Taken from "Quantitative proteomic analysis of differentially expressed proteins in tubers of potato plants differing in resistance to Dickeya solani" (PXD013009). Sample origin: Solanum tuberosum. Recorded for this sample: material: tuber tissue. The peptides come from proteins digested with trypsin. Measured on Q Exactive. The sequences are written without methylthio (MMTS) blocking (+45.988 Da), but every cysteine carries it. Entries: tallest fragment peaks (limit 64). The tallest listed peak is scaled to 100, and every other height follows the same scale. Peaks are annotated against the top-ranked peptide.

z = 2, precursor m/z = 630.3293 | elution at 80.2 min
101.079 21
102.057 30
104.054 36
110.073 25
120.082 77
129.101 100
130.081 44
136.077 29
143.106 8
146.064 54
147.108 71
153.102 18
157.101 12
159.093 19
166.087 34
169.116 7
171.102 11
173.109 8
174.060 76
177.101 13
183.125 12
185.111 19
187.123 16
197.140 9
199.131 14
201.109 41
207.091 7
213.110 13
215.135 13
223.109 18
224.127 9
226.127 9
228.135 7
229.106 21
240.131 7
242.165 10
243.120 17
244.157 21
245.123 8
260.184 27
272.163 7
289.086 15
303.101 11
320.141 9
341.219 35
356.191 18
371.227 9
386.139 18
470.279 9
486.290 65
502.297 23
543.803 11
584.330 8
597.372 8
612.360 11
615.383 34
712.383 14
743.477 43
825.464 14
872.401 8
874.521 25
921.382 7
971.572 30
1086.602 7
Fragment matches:
mz,ion
502.297,y4
615.383,y5
743.477,y6
874.521,y7
971.572,y8
486.290,y8^2
1086.602,y9
543.803,y9^2
174.060,b1
289.086,b2
386.139,b3
872.401,b7
129.101,y1-18
371.227,y3-17
146.064,a1
356.191,int(LNQ)
470.279,int(PMKL)
712.383,int(PMKLNQ)
104.054,immonium M
Assignment: (+42.01)-MDPMKLNQLK (very strong, 99%)
Modified residues: acetylation on the N-terminus | Chemical formula: C54H94N14O16S2 | Calculated monoisotopic mass: 1258.6414 Da | Precursor error: +2.1 ppm | Matched intensity: 42% | Bond coverage: 7 of 9 | Protein: Hsp70-interacting protein 1 (LOC102586309, M1A0W0) | Location: 1-10 | Organism: Solanum tuberosum | Neutral mass: 1258.644 Da | Order not fixed by the main ion series: Q8-K10